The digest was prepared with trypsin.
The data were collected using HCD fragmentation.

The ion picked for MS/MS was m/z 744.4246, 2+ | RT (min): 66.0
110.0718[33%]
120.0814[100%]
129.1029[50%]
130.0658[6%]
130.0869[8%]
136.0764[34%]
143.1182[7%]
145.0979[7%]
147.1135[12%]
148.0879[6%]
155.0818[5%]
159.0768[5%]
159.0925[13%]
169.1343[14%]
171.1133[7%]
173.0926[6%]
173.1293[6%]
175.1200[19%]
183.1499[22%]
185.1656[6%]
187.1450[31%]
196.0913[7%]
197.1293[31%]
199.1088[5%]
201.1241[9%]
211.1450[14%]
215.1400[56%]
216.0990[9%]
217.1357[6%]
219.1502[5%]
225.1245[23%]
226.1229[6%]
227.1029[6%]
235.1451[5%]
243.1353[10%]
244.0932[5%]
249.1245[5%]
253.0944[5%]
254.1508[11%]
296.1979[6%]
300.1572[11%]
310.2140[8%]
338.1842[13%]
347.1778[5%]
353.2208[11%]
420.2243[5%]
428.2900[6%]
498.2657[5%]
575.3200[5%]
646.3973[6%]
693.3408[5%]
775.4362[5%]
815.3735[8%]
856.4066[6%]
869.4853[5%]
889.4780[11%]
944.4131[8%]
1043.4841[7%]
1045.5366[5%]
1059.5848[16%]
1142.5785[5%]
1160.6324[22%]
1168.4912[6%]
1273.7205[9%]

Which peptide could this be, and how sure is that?
* TLITGLNELLTSGR [very strong, 99%]

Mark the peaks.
{"y1": 175.1200, "a2": 187.1450, "b2-H2O": 197.1293, "b2": 215.1400, "b3-H2O": 310.2140, "y4": 420.2243, "y6": 646.3973, "y7": 775.4362, "y8": 889.4780, "y10": 1059.5848, "y11": 1160.6324, "y12": 1273.7205}

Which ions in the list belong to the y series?
y1, y4, y6, y7, y8, y10, y11 and y12.